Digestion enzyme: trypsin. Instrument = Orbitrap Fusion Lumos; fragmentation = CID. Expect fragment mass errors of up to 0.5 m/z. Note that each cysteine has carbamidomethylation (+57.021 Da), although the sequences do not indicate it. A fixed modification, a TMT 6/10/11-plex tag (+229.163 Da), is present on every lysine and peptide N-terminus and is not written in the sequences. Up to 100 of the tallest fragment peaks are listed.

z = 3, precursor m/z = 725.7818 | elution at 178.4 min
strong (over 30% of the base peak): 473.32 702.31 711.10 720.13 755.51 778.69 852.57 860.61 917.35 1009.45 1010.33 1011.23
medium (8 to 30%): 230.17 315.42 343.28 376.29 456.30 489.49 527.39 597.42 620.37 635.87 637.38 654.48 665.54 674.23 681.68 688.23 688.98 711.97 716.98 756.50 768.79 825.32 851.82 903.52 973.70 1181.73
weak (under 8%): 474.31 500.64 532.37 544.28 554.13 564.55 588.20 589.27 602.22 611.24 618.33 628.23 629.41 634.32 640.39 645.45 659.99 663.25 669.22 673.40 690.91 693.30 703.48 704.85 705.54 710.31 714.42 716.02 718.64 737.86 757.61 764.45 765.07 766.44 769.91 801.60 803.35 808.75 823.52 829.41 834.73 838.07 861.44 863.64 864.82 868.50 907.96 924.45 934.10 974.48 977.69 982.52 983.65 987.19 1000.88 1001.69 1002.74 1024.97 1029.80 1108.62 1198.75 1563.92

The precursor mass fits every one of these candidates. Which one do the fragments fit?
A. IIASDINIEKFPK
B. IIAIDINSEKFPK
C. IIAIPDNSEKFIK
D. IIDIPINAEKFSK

Select B (IIAIDINSEKFPK). The b and y ions that match come to 15 for A, 23 for B, 13 for C and 6 for D.

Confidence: 99%
Peak assignments: a1 at 315.42, b1 at 343.28, y1 at 376.29, b2 at 456.30, y2 at 473.32, y2 isotope at 474.31, y4 2+ at 489.49, b3 at 527.39, y6 2+ at 597.42, y3 at 620.37, b4 at 640.39, y7 2+ at 654.48, y8 2+ at 711.10, precursor-H2O 3+ at 720.13, b5 at 755.51, b5 isotope at 756.50, y9 2+ at 768.79, b10 2+ at 778.69, y10 2+ at 825.32, y11 2+ at 860.61, b6 at 868.50, y12 2+ at 917.35, y4 at 977.69, b7 at 982.52, b9 at 1198.75